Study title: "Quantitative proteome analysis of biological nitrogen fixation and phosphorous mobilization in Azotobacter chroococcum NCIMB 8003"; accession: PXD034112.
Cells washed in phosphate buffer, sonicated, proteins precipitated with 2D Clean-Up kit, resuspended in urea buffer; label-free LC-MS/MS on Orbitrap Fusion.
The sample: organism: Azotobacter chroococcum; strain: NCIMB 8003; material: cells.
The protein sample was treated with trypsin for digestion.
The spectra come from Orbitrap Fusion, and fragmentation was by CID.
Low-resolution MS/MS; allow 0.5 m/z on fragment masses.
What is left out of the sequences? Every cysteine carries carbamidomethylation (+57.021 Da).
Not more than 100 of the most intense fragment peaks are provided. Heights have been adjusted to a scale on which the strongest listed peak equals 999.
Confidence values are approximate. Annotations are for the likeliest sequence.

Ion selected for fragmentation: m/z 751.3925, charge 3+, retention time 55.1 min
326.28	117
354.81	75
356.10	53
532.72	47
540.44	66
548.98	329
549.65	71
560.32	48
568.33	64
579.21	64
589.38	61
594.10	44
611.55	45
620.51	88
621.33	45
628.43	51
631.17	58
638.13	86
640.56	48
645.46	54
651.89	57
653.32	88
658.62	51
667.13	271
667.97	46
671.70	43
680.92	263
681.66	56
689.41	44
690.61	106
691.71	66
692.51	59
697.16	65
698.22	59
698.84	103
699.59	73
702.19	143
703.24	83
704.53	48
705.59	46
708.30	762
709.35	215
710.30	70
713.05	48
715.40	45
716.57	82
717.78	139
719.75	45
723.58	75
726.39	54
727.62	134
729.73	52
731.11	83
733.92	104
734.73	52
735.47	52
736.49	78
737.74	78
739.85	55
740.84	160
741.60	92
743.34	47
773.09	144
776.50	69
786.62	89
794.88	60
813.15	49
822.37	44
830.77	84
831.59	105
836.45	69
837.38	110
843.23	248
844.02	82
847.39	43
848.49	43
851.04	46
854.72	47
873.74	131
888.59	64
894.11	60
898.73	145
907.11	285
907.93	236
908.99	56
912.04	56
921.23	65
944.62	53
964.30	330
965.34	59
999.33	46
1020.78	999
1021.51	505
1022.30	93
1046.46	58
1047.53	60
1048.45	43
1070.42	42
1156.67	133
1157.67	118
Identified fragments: y6 at 708.30; y7 at 836.45; y9^2+ at 548.98; y12^2+ at 690.61; y15^2+ at 843.23; y17^2+ at 964.30; y18^2+ at 1020.78; y18^3+ at 680.92; b3 at 326.28; b5 at 568.33; b8 at 873.74; b11 at 1156.67; b14^2+ at 773.09; y6 iso1 at 709.35; b11 iso1 at 1157.67
Proposed peptide: IVLIEPHAPGEPYQPSYDAR, 0.99
PTMs: none
Error: +12.6 ppm
Share of listed intensity explained: 37%
Neutral mass: 2251.156 Da
Order not fixed by the main ion series: I1-V2, I4-E5, P6-A8, P9-E11, P12-Y13, P15-R20